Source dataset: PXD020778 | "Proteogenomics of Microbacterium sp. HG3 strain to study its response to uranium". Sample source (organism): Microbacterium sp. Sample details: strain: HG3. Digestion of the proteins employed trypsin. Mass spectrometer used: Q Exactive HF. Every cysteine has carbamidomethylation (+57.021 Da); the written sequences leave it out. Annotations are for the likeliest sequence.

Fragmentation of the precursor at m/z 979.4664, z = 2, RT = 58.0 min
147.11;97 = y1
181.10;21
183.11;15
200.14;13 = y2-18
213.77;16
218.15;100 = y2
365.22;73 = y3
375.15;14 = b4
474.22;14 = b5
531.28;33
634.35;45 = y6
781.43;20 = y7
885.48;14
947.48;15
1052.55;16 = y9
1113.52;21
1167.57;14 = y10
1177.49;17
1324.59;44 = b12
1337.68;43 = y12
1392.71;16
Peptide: STGEVM[Oxidation]GIDRDFPTAFAK
Match probability: 50%
Alternative assignments: STGEVM[Oxidation]GLDRDFPTAFAK (prob. 50%)
I/L variants: identical fragment masses.